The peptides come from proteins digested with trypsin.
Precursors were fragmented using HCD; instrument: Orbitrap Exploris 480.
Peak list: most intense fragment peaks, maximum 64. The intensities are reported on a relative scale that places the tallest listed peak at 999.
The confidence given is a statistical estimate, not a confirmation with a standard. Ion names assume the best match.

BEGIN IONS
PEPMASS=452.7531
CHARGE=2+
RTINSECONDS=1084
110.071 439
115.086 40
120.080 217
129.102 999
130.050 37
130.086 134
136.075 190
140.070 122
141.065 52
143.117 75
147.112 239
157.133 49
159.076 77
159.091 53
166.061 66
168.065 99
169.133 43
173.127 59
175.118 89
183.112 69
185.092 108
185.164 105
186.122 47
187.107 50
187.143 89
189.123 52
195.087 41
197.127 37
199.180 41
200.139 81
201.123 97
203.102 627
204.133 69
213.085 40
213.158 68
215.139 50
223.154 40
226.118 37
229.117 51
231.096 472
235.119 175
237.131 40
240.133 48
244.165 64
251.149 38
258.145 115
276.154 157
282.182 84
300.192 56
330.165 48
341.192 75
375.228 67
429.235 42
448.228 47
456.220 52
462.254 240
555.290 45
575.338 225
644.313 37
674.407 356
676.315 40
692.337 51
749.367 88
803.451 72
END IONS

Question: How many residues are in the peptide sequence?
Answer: Residue count: 8.

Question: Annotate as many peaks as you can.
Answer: 147.112 [y(1) +K] | 276.154 [y(2) +E] | 462.254 [y(4) +SV] | 575.338 [y(5) +L] | 674.407 [y(6) +V] | 803.451 [y(7) +E] | 231.096 [b(2) +TE] | 330.165 [b(3) +V] | 129.102 [y(1)-H2O] | 130.086 [y(1)-NH3] | 258.145 [y(2)-H2O] | 213.085 [b(2)-H2O] | 203.102 [a(2)] | 282.182 [int VLS-H2O] | 300.192 [int VLS] | 429.235 [int EVLS]

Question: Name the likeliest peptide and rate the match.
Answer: TEVLSVEK
Estimated probability: 99%
Probable second peptide in the scan: TKPHVNIGTIGHVDHGK [z=4] - 204.133 [y(2)] | 341.192 [y(3)] | 456.220 [y(4)] | 555.290 [y(5)] | 749.367 [y(7)]